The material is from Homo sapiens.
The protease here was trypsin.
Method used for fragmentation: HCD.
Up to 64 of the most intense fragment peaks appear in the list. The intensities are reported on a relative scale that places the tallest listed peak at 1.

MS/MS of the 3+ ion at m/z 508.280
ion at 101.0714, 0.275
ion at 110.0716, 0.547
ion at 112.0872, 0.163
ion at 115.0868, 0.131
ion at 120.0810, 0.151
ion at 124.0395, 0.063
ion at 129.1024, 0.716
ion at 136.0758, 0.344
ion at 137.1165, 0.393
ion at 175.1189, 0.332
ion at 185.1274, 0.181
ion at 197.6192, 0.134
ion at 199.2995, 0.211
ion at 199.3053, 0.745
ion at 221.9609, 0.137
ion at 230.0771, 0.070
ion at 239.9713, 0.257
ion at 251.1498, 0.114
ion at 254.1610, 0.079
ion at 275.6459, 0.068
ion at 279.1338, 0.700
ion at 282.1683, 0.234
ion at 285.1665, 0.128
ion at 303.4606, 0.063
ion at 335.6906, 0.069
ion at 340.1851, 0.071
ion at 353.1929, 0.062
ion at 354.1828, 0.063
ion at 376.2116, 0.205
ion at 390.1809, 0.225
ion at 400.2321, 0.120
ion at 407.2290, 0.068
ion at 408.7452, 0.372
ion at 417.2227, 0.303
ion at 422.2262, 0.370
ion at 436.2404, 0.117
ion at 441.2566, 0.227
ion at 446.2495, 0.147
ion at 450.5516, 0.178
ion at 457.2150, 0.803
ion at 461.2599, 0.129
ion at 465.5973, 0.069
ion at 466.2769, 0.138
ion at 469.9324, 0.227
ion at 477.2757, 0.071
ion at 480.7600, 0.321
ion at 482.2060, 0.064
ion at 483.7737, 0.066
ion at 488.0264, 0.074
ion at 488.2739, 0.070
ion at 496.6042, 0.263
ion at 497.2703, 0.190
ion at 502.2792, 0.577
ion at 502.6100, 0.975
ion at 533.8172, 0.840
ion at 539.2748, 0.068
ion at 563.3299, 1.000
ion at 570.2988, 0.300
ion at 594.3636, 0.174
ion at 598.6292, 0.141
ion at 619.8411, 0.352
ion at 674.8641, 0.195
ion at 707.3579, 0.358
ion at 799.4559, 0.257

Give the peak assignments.
175.1189,y1 +R
466.2769,y4 +PPP
563.3299,y5 +P
282.1683,y5 2+
408.7452,y7 2+ +PR
477.2757,y8 2+ +H
533.8172,y9 2+ +I
619.8411,y11 2+ +GD
465.5973,y12 3+ +R
285.1665,b2 +QR
457.2150,b4 +GD
570.2988,b5 +I
707.3579,b6 +H
354.1828,b6 2+
480.7600,b8 2+ +PR
674.8641,b12 2+
254.1610,y2-H2O
799.4559,y7-NH3
400.2321,y7-NH3 2+
101.0714,a1
502.2792,p-H2O 3+
502.6100,p-NH3 3+
251.1498,int IH
488.2739,int HPRP
110.0716,imm H
112.0872,imm R-NH3

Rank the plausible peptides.
QRGDIHPRPPPPR
Posterior probability: 90%